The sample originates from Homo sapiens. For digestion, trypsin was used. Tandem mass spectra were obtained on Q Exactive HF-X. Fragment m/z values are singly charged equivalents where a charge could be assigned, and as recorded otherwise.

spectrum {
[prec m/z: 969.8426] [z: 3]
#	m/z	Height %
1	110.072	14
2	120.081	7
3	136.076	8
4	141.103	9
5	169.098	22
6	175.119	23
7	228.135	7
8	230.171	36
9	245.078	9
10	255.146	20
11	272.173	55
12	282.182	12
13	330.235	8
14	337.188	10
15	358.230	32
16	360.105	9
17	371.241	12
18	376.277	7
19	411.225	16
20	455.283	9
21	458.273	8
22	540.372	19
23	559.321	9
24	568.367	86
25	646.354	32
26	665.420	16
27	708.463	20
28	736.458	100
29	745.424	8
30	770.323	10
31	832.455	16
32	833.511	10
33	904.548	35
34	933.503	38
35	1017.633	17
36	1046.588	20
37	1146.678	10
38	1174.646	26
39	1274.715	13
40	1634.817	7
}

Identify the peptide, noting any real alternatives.
(+229.16)-GAPLPAPALEEDDEVQITSVSTSVPR (0.99)

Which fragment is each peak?
internal AP-CO = 141.103, internal AP = 169.098, y1 = 175.119, internal VQ = 228.135, intact tag = 230.171, internal ED = 245.078, y2-NH3 = 255.146, y2 = 272.173, internal APL = 282.182, a2 = 330.235, internal PAPA = 337.188, b2 = 358.230, internal EDD = 360.105, y3 = 371.241, internal PALE = 411.225, b3 = 455.283, y4 = 458.273, a4 = 540.372, y5 = 559.321, b4 = 568.367, y6 = 646.354, b5 = 665.420, a6 = 708.463, b6 = 736.458, y7 = 745.424, y8 = 832.455, b7 = 833.511, b8 = 904.548, y9 = 933.503, b9 = 1017.633, y10 = 1046.588, b10 = 1146.678, y11 = 1174.646, b14 = 1634.817

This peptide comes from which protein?
REST corepressor 2 (RCOR2, Q8IZ40), residues 406 to 431.

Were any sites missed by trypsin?
No missed cleavages.

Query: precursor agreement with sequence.
m/z (calc) = 969.8431; error = -0.6 ppm.

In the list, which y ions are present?
y1, y2, y3, y4, y5, y6, y7, y8, y9, y10 and y11.